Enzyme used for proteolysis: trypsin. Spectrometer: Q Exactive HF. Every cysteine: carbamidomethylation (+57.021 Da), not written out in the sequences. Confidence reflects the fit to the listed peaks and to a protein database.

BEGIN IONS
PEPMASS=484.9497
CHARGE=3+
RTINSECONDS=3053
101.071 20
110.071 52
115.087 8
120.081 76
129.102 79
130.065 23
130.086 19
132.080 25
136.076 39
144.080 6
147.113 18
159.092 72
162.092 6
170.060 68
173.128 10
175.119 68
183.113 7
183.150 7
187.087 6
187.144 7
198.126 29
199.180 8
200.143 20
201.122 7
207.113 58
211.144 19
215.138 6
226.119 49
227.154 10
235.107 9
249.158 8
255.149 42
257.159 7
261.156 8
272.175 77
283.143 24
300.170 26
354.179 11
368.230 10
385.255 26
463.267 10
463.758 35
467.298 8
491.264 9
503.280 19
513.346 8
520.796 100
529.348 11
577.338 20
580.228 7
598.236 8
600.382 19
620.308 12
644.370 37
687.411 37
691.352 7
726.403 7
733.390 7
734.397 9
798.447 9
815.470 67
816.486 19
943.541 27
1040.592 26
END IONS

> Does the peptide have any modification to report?
None to report.

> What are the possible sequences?
WLLPQQSSKPLR, probability 0.99

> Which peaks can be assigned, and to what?
- imm Q, 101.07
- imm W, 159.09
- y1, 175.12
- internal LP-CO, 183.15
- internal LP, 211.14
- internal PQ, 226.12
- a2, 272.18
- b2, 300.17
- internal PQQ, 354.18
- y3-NH3, 368.23
- y3, 385.26
- y8-H2O++, 463.27
- y8-NH3++, 463.76
- y4, 513.35
- y9++, 520.80
- y10++, 577.34
- y5, 600.38
- y6, 687.41
- y7-NH3, 798.45
- y7, 815.47
- y9, 1040.59